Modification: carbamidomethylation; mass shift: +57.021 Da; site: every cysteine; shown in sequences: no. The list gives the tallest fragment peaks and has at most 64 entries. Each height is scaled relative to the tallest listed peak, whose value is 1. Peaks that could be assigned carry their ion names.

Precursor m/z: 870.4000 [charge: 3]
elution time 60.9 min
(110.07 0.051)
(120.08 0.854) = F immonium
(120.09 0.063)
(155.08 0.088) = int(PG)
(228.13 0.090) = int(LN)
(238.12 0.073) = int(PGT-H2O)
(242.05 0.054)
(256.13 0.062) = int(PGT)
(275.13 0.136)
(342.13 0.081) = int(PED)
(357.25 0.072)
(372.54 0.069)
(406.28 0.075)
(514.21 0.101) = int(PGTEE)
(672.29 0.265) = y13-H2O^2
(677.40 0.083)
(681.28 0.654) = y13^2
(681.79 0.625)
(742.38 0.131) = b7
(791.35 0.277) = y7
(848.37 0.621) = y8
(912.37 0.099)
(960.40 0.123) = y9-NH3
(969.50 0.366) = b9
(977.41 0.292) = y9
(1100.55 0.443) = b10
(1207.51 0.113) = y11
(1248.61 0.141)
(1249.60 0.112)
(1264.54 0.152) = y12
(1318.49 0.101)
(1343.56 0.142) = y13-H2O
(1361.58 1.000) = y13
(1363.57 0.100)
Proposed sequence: FPVPDSVLNMFPGTEEGPEDDSTK as its M+1 isotope (fairly confident, 85%) / other (doubtful, 15%)
Intensity explained: 77%
Backbone bonds with an ion: 9 of 23
From protein: U6 snRNA phosphodiesterase 1 (USB1, Q9BQ65)
Protein positions: 43-66
Taxon: Homo sapiens
Measured neutral mass: 2608.178 Da (M+1 peak)

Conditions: Sample organism: Homo sapiens. Protease used: trypsin. Frag. method: HCD.